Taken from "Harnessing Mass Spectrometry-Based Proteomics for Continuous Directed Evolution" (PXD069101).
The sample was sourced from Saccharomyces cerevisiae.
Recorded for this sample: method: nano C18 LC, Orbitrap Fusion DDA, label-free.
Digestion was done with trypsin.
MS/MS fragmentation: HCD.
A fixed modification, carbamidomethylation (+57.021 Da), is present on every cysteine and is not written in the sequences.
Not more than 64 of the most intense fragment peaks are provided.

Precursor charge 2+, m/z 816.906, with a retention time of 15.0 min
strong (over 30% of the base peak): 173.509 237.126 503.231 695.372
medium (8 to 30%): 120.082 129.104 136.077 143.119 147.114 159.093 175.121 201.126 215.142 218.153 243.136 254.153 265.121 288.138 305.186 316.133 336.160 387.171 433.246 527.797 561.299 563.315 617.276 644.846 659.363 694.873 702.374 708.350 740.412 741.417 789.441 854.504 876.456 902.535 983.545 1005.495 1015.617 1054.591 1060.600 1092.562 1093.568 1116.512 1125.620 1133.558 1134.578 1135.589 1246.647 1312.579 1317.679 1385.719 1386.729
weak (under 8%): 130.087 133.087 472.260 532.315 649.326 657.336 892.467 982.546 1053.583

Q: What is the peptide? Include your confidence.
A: WEALQEDTVQQGTK (prob. 99%)

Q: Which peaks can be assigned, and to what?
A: 387.171 = b3; 129.104 = y1-H2O; 316.133 = b2; 1133.558 = y10; 1005.495 = y9; 1317.679 = y12; 147.114 = y1; 159.093 = immonium W; 305.186 = y3; 876.456 = y8; 288.138 = a2; 433.246 = y4; 1246.647 = y11; 130.087 = y1-NH3

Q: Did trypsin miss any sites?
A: No, none.

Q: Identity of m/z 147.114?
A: That's y1 at m/z 147.114, in other words the last residue (K), charge 1+.

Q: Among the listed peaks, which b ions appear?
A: b2 and b3.